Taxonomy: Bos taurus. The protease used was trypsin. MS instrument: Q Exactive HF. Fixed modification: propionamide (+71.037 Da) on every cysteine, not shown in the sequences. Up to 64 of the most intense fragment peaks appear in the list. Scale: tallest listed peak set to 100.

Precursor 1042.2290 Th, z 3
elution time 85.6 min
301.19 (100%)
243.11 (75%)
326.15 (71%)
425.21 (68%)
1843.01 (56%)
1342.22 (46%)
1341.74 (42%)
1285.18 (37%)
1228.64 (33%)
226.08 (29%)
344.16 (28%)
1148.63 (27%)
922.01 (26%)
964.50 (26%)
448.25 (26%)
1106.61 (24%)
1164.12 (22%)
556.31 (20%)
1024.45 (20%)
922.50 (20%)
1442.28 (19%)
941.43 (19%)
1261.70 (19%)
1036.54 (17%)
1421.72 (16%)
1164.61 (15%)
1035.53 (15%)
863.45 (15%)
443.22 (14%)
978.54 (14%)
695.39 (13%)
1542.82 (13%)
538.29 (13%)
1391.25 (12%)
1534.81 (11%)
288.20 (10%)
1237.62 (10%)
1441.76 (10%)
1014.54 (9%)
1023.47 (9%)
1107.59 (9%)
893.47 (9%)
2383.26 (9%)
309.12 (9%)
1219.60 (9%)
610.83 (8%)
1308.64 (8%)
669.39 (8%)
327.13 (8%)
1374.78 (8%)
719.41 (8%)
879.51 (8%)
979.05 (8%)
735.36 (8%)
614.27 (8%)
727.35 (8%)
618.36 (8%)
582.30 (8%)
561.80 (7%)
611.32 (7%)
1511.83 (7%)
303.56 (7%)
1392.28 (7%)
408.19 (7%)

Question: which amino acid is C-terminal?
The residue is lysine (K).

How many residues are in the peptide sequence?
30 amino acid residues.

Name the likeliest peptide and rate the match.
NQTVLLEDGQALPFSHLILATGSTGLFPGK
P(correct): 99%

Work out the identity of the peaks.
301.19	y3
243.11	b2
326.15	b3-H2O
425.21	b4-H2O
1843.01	y18
1341.74	y26 2+
1285.18	y25 2+
1228.64	y24 2+
226.08	b2-NH3
344.16	b3
1148.63	y12
922.01	y18 2+
964.50	y10
448.25	y4
1106.61	y22 2+
1164.12	y23 2+
556.31	b5
1261.70	y13
1036.54	precursor-NH3 3+
1035.53	y11
863.45	y9
443.22	b4
978.54	y19 2+
695.39	int PFSHLI
538.29	b5-H2O
1391.25	y27 2+
1441.76	y28 2+
669.39	b6
327.13	b3-NH3
1374.78	y14
719.41	y7
618.36	y6
582.30	int PFSHL
1511.83	y15